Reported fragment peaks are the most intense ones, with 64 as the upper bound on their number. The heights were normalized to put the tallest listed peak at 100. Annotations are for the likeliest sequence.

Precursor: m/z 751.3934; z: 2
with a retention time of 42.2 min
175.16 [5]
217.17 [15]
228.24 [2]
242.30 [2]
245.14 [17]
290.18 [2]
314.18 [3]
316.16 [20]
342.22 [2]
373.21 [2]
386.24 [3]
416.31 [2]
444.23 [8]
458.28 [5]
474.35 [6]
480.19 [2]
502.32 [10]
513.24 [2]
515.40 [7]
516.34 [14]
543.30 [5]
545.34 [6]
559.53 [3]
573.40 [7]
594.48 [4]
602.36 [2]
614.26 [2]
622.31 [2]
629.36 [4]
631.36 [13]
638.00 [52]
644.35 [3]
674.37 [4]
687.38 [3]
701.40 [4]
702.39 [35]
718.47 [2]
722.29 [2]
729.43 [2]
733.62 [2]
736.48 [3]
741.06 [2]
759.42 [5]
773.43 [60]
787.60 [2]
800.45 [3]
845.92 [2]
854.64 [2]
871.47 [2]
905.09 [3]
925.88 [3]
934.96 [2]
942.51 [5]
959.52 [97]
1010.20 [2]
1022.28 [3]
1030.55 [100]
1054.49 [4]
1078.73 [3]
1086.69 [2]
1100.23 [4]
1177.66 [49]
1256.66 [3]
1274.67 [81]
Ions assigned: y1 +R (175.16), y2 +D (290.18), y4 +LI (516.34), y5 +D (631.36), y6 +A (702.39), y7 +A (773.43), y8 +W (959.52), y9 +A (1030.55), y10 +F (1177.66), y11 +P (1274.67), y11^2 (638.00), y12^2 +V (687.38), b3 +AGV (228.24), b6 +PFA (543.30), b7 +W (729.43), b8 +A (800.45), b9 +A (871.47), y3-NH3 (386.24), y5-NH3 (614.26), y8-NH3 (942.51), y11-H2O (1256.66), a5 (444.23), a6 (515.40), a7 (701.40)
Possible peptides:
1) AGVPFAWAADLIDR: confident
Mods: none
Formula: C70H104N18O19
Monoisotopic mass: 1500.7725 Da
Precursor mass error: -0.2 ppm
Share of listed intensity explained: 76%
Measured neutral mass: 1500.772 Da
Order taken from the database: A1-G2

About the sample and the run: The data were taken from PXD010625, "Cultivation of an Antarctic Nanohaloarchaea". The sample: run type: fraction series; organism: Candidatus Nanohaloarchaeum antarcticus with Halorubrum lacusprofundi (enrichment co-culture); material: cells (whole cell protein extract); extract: SDS-PAGE gel slice, in-gel trypsin digest; fraction: gel slice below 52 kDa. The peptides come from proteins digested with trypsin. The peptides were measured on Orbitrap Fusion Lumos. MS2 resolution: low (0.5 m/z tolerance).